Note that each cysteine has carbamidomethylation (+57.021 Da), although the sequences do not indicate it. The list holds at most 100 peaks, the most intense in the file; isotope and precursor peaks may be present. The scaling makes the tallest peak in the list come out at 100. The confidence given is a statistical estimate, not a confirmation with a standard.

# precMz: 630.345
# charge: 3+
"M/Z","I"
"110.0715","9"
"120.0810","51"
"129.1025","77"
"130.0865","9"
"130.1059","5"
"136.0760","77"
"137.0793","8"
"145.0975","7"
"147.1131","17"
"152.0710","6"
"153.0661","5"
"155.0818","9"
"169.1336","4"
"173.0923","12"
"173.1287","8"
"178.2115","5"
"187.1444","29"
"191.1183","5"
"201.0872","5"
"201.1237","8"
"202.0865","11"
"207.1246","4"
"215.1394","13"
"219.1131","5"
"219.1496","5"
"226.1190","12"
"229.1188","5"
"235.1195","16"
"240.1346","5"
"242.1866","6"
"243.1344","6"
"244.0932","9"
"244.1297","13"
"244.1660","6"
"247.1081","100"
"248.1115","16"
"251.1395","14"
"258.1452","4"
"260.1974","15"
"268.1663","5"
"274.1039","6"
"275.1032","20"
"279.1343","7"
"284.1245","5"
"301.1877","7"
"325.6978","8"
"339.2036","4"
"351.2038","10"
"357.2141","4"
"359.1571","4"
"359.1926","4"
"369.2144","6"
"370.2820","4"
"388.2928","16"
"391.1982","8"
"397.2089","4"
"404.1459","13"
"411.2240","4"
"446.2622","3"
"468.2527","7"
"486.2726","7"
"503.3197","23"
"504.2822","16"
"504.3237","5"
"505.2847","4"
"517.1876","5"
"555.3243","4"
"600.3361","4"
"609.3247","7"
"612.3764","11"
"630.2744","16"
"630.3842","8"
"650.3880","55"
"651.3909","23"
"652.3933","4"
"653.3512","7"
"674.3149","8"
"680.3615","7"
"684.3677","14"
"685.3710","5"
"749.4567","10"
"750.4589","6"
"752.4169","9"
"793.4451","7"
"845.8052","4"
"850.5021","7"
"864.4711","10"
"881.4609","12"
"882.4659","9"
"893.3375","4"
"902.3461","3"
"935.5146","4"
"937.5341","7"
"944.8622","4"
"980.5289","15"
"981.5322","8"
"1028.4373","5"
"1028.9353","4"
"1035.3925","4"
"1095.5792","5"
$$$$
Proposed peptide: no reliable match
Neutral mass: 1888.013 Da

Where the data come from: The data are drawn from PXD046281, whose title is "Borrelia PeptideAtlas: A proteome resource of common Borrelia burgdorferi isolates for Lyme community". The sample originates from Borreliella burgdorferi.